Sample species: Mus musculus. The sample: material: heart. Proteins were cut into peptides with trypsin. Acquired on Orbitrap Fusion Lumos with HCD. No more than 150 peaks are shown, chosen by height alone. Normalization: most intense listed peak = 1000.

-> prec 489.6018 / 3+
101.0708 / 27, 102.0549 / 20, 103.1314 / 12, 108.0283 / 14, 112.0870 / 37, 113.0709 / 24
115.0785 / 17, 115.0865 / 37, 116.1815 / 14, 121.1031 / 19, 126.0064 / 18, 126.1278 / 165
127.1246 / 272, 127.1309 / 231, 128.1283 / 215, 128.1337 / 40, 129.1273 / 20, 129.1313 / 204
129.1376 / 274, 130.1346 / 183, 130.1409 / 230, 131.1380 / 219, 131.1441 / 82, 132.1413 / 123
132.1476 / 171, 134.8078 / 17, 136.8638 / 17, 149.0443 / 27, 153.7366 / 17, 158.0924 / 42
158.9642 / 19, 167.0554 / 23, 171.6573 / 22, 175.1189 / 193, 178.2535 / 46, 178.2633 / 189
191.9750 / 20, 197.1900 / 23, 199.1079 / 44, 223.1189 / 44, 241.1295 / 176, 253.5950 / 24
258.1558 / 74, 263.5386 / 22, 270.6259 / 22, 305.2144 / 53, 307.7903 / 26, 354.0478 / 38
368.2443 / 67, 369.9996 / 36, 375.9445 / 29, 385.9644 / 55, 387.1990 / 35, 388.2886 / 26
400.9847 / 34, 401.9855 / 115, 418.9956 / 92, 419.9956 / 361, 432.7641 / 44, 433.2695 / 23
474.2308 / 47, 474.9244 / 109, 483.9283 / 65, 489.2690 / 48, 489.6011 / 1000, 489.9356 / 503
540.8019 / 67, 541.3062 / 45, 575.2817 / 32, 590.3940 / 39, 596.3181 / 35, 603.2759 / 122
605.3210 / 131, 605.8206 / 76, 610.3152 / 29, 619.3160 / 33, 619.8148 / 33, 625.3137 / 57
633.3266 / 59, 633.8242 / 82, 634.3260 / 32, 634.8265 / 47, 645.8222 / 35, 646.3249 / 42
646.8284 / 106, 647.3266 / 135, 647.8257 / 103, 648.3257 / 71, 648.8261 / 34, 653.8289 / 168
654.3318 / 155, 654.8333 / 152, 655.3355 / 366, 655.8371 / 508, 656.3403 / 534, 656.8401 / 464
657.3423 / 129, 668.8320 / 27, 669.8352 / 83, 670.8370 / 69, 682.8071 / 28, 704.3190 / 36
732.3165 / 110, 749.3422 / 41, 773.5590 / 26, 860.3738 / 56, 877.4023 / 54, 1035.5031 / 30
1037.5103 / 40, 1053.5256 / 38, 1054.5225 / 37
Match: TRESEEQK(tmtpro)R
Confidence: secure, 99%
Modified residues: a TMTpro tag on K8 | Precursor mass error: +1.8 ppm | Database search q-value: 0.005 | Neutral mass: 1465.784 Da | Stretches of unproven order: T1-R2
Matched peaks: 101.0708: imm Q; 102.0549: imm E; 112.0870: imm R-17; 126.1278: reporter ion; 127.1246: reporter ion; 127.1309: reporter ion; 128.1283: reporter ion; 128.1337: reporter ion; 129.1273: reporter ion; 129.1313: reporter ion; 129.1376: reporter ion; 130.1346: reporter ion; 130.1409: reporter ion; 131.1380: reporter ion; 131.1441: reporter ion; 132.1413: reporter ion; 132.1476: reporter ion; 158.0924: y1-17; 175.1189: y1; 241.1295: b2-17; 258.1558: b2; 305.2144: cleaved tag; 368.2443: y3^2; 387.1990: b3; 432.7641: y4^2; 433.2695: y4^2 M+1; 474.2308: b4; 483.9283: prec-17^3; 489.6011: prec^3; 489.9356: prec^3 M+1; 540.8019: y6^2; 541.3062: y6^2 M+1; 575.2817: a5; 590.3940: y2-17; 596.3181: y7-18^2; 603.2759: b5; 605.3210: y7^2; 605.8206: y7^2 M+1; 704.3190: a6; 732.3165: b6; 860.3738: b7